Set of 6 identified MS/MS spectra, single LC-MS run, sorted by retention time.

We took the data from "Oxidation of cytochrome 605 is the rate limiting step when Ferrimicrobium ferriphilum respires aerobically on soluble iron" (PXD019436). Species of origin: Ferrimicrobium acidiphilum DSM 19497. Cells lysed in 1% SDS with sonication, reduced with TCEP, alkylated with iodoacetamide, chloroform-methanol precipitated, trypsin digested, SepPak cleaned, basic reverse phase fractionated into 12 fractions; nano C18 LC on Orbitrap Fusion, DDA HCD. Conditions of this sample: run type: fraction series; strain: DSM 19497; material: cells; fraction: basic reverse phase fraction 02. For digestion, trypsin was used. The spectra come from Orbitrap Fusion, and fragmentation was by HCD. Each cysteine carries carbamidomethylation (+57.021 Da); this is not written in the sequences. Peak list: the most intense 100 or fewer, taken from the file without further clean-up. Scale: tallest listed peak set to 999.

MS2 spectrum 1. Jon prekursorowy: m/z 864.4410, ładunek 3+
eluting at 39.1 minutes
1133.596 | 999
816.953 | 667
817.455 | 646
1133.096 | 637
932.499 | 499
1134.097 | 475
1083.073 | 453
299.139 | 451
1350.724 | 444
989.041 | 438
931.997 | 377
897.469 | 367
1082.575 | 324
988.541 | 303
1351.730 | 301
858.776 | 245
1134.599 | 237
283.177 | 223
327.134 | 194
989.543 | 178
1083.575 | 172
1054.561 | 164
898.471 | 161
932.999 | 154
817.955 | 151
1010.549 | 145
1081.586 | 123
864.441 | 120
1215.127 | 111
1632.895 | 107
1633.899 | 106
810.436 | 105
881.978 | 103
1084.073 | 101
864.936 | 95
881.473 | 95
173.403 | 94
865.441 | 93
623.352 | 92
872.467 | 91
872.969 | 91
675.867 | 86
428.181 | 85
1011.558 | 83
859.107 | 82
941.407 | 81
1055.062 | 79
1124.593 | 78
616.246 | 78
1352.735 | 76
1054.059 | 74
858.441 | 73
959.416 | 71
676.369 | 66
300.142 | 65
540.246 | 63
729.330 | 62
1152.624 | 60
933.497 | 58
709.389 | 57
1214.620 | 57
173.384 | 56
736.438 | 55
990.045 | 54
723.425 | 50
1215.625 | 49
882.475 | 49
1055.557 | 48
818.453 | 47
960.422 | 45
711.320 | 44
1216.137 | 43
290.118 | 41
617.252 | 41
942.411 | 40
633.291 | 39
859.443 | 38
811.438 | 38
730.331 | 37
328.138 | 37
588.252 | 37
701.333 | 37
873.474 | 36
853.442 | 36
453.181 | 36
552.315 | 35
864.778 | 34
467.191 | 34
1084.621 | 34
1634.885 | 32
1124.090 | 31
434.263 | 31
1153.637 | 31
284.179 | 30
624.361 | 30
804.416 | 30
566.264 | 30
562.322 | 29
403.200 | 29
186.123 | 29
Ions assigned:
m/z 186.123: internal GK
m/z 283.177: internal PGK
m/z 284.179: internal PGK isotope
m/z 290.118: internal TGM
m/z 299.139: a(2)
m/z 300.142: a(2) isotope
m/z 327.134: b(2)
m/z 328.138: b(2) isotope
m/z 403.200: internal TGMI
m/z 428.181: b(3)
m/z 434.263: y(4)
m/z 453.181: internal YTGM
m/z 467.191: b(4)-H2O
m/z 552.315: internal PGKPTA
m/z 562.322: y(5)
m/z 588.252: a(5)
m/z 616.246: b(5)
m/z 617.252: b(5) isotope
m/z 675.867: y(13)^2
m/z 676.369: y(13)^2 isotope
m/z 701.333: a(6)
m/z 709.389: y(6)
m/z 711.320: b(6)-H2O
m/z 729.330: b(6)
m/z 730.331: b(6) isotope
m/z 810.436: y(7)
m/z 811.438: y(7) isotope
m/z 816.953: y(16)^2
m/z 817.455: y(16)^2 isotope
m/z 817.955: y(16)^2 2nd isotope
m/z 818.453: y(16)^2 3rd isotope
m/z 858.441: precursor-H2O^3
m/z 858.776: precursor-NH3^3
m/z 859.107: precursor-NH3^3 isotope
m/z 859.443: precursor-NH3^3 2nd isotope
m/z 864.441: precursor^3
m/z 864.778: precursor^3 isotope
m/z 872.467: y(17)-H2O^2
m/z 872.969: y(17)-H2O^2 isotope
m/z 873.474: y(17)-H2O^2 2nd isotope
m/z 881.473: y(17)^2
m/z 881.978: y(17)^2 isotope
m/z 882.475: y(17)^2 2nd isotope
m/z 897.469: y(8)
m/z 898.471: y(8) isotope
m/z 931.997: y(18)^2
m/z 932.499: y(18)^2 isotope
m/z 932.999: y(18)^2 2nd isotope
m/z 933.497: y(18)^2 3rd isotope
m/z 941.407: b(8)-H2O
m/z 942.411: b(8)-H2O isotope
m/z 959.416: b(8)
m/z 960.422: b(8) isotope
m/z 988.541: y(19)^2
m/z 989.041: y(19)^2 isotope
m/z 989.543: y(19)^2 2nd isotope
m/z 990.045: y(19)^2 3rd isotope
m/z 1010.549: y(9)
m/z 1011.558: y(9) isotope
m/z 1054.059: y(20)^2
m/z 1054.561: y(20)^2 isotope
m/z 1055.062: y(20)^2 2nd isotope
m/z 1055.557: y(20)^2 3rd isotope
m/z 1081.586: y(10)
m/z 1082.575: y(21)^2
m/z 1083.073: y(21)^2 isotope
m/z 1083.575: y(21)^2 2nd isotope
m/z 1084.073: y(21)^2 3rd isotope
m/z 1124.090: y(22)-H2O^2
m/z 1124.593: y(22)-NH3^2
m/z 1133.096: y(22)^2
m/z 1133.596: y(22)^2 isotope
m/z 1134.097: y(22)^2 2nd isotope
m/z 1134.599: y(22)^2 3rd isotope
m/z 1152.624: y(11)
m/z 1153.637: y(11) isotope
m/z 1214.620: y(23)^2
m/z 1215.127: y(23)^2 isotope
m/z 1215.625: y(23)^2 2nd isotope
m/z 1216.137: y(23)^2 3rd isotope
m/z 1350.724: y(13)
m/z 1351.730: y(13) isotope
m/z 1352.735: y(13) 2nd isotope
m/z 1632.895: y(16)
m/z 1633.899: y(16) isotope
Potential peptides:
#1 YYTGMITEPGKPTAAISTFQSSLK	0.99

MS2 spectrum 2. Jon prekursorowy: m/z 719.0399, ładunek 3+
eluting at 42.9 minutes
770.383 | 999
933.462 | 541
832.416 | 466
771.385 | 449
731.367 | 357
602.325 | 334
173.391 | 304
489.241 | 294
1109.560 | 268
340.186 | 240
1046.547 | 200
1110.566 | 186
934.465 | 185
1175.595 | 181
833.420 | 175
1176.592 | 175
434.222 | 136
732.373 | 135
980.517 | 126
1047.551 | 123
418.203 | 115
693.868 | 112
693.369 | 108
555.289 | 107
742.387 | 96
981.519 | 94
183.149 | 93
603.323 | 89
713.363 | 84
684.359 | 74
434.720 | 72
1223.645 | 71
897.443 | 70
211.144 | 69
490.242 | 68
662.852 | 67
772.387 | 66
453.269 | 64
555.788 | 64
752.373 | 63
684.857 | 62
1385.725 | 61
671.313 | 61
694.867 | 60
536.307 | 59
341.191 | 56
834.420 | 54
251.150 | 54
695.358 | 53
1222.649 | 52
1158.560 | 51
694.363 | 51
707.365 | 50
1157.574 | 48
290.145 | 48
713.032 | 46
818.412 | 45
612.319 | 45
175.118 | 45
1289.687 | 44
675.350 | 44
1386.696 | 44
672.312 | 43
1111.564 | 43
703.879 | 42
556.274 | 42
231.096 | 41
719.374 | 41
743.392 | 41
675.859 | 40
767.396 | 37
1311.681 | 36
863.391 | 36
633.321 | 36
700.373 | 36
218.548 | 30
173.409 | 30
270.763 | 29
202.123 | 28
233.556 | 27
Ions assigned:
m/z 175.118: y(1)
m/z 183.149: internal PI-CO
m/z 211.144: internal PI
m/z 231.096: internal TE
m/z 251.150: b(2)
m/z 290.145: y(2)
m/z 340.186: internal PIE
m/z 341.191: internal PIE isotope
m/z 418.203: y(3)
m/z 434.222: b(8)^2
m/z 434.720: b(8)^2 isotope
m/z 453.269: internal PIEL
m/z 489.241: y(4)
m/z 490.242: y(4) isotope
m/z 555.289: b(10)^2
m/z 555.788: b(10)^2 isotope
m/z 602.325: y(5)
m/z 603.323: y(5) isotope
m/z 671.313: b(6)
m/z 672.312: b(6) isotope
m/z 684.359: y(12)-H2O^2
m/z 684.857: y(12)-H2O^2 isotope
m/z 693.369: y(12)^2
m/z 693.868: y(12)^2 isotope
m/z 713.032: precursor-H2O^3
m/z 713.363: precursor-NH3^3
m/z 731.367: y(6)
m/z 732.373: y(6) isotope
m/z 742.387: a(7)
m/z 743.392: a(7) isotope
m/z 752.373: b(7)-H2O
m/z 770.383: b(7)
m/z 771.385: b(7) isotope
m/z 772.387: b(7) 2nd isotope
m/z 832.416: y(7)
m/z 833.420: y(7) isotope
m/z 834.420: y(7) 2nd isotope
m/z 933.462: y(8)
m/z 934.465: y(8) isotope
m/z 980.517: b(9)
m/z 981.519: b(9) isotope
m/z 1046.547: y(9)
m/z 1047.551: y(9) isotope
m/z 1109.560: b(10)
m/z 1110.566: b(10) isotope
m/z 1111.564: b(10) 2nd isotope
m/z 1157.574: y(10)-H2O
m/z 1158.560: y(10)-NH3
m/z 1175.595: y(10)
m/z 1176.592: y(10) isotope
m/z 1222.649: b(11)
m/z 1223.645: b(11) isotope
m/z 1385.725: y(12)
Potential peptides:
#1 LHDTFGVPIELTTEIAQDR	0.99

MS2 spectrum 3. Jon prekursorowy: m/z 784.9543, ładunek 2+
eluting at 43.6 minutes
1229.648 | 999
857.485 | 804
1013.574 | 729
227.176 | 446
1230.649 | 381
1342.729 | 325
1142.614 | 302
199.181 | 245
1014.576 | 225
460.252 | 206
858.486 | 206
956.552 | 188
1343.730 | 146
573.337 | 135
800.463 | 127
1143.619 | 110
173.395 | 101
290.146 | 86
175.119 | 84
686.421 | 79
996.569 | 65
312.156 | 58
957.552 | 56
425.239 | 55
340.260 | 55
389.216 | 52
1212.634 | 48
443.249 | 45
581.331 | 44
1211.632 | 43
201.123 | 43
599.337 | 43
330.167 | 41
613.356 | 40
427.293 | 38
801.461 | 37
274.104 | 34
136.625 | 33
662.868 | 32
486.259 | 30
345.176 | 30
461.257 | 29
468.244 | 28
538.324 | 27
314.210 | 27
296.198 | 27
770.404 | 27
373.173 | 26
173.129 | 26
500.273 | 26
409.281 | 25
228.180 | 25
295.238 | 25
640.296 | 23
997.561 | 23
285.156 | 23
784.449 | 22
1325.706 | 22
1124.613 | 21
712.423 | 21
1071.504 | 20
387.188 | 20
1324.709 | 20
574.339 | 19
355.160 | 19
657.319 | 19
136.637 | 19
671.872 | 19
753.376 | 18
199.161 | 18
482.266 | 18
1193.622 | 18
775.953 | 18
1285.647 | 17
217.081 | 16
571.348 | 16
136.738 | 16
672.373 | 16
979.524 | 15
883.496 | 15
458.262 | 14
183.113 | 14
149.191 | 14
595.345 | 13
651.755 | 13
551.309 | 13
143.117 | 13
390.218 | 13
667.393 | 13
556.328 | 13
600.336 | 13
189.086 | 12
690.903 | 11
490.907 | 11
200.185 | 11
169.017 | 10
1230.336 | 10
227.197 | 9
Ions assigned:
m/z 173.129: internal IS-CO
m/z 175.119: y(1)
m/z 183.113: internal IS-H2O
m/z 189.086: internal SE-CO
m/z 199.181: a(2)
m/z 200.185: a(2) isotope
m/z 201.123: internal IS
m/z 217.081: internal SE
m/z 227.176: b(2)
m/z 228.180: b(2) isotope
m/z 274.104: internal SEG
m/z 285.156: internal GNL
m/z 290.146: y(2)
m/z 296.198: internal LIS-H2O
m/z 312.156: internal ISE-H2O
m/z 314.210: internal LIS
m/z 330.167: internal ISE
m/z 340.260: b(3)
m/z 373.173: internal SEGV
m/z 387.188: internal ISEG
m/z 389.216: y(3)
m/z 390.218: y(3) isotope
m/z 409.281: b(4)-H2O
m/z 427.293: b(4)
m/z 443.249: internal LISE
m/z 460.252: y(4)
m/z 461.257: y(4) isotope
m/z 538.324: b(5)-H2O
m/z 556.328: b(5)
m/z 573.337: y(5)
m/z 574.339: y(5) isotope
m/z 595.345: b(6)-H2O
m/z 613.356: b(6)
m/z 662.868: y(13)-H2O^2
m/z 671.872: y(13)^2
m/z 672.373: y(13)^2 isotope
m/z 686.421: y(6)
m/z 712.423: b(7)
m/z 775.953: precursor-H2O^2
m/z 800.463: y(7)
m/z 801.461: y(7) isotope
m/z 857.485: y(8)
m/z 858.486: y(8) isotope
m/z 883.496: b(9)
m/z 956.552: y(9)
m/z 957.552: y(9) isotope
m/z 996.569: b(10)
m/z 1013.574: y(10)
m/z 1014.576: y(10) isotope
m/z 1124.613: y(11)-H2O
m/z 1142.614: y(11)
m/z 1143.619: y(11) isotope
m/z 1211.632: y(12)-H2O
m/z 1212.634: y(12)-NH3
m/z 1229.648: y(12)
m/z 1230.649: y(12) isotope
m/z 1325.706: y(13)-NH3
m/z 1342.729: y(13)
m/z 1343.730: y(13) isotope
Potential peptides:
#1 LLISEGVGNLIAVDR	0.99

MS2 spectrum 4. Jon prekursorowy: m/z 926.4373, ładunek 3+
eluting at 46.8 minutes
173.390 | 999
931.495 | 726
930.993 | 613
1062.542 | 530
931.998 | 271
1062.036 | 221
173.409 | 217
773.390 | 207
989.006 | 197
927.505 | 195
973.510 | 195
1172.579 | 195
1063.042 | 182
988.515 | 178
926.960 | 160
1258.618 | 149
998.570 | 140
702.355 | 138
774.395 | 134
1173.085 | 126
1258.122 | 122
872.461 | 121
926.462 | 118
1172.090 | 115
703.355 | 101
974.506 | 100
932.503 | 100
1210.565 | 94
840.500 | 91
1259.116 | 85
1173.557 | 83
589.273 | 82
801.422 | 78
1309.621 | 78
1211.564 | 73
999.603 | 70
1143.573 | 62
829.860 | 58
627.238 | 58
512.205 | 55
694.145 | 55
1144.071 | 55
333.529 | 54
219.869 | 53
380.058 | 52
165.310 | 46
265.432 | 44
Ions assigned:
m/z 589.273: y(5)
m/z 702.355: y(6)
m/z 703.355: y(6) isotope
m/z 773.390: y(7)
m/z 774.395: y(7) isotope
m/z 872.461: y(8)
m/z 930.993: y(16)^2
m/z 931.495: y(16)^2 isotope
m/z 931.998: y(16)^2 2nd isotope
m/z 932.503: y(16)^2 3rd isotope
m/z 973.510: y(9)
m/z 974.506: y(9) isotope
m/z 988.515: y(17)^2
m/z 1062.036: y(18)^2
m/z 1062.542: y(18)^2 isotope
m/z 1063.042: y(18)^2 2nd isotope
m/z 1143.573: y(19)^2
m/z 1144.071: y(19)^2 isotope
m/z 1172.090: y(20)^2
m/z 1258.122: y(22)^2
m/z 1258.618: y(22)^2 isotope
m/z 1259.116: y(22)^2 2nd isotope
Potential peptides:
#1 FDGDGYFDPYRPNLFTVALADNNR	0.90

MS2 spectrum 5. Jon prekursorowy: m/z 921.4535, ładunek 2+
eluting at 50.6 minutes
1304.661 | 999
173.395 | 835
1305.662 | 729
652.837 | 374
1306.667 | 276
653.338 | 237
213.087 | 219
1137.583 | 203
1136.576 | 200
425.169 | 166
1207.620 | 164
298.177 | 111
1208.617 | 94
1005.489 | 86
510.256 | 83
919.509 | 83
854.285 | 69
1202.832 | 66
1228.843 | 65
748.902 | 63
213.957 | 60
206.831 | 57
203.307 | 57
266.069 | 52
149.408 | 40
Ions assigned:
m/z 213.087: b(2)
m/z 425.169: b(4)
m/z 652.837: y(11)^2
m/z 653.338: y(11)^2 isotope
m/z 919.509: y(7)
m/z 1136.576: y(9)
m/z 1137.583: y(9) isotope
m/z 1207.620: y(10)
m/z 1208.617: y(10) isotope
m/z 1304.661: y(11)
m/z 1305.662: y(11) isotope
m/z 1306.667: y(11) 2nd isotope
Potential peptides:
#1 [-17.0265]-QTPDIPAGCQWGIFLR	0.90

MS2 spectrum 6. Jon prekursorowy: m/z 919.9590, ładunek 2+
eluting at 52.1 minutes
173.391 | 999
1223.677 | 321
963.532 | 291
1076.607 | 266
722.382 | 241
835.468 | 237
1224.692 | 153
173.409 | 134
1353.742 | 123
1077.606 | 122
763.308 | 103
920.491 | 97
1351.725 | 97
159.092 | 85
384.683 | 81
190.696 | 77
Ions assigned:
m/z 159.092: W immonium
m/z 722.382: y(6)
m/z 763.308: b(6)
m/z 835.468: y(7)
m/z 963.532: y(8)
m/z 1076.607: y(9)
m/z 1077.606: y(9) isotope
m/z 1223.677: y(10)
m/z 1351.725: y(11)
Potential peptides:
#1 DEGWQFLQLGTFIER	0.90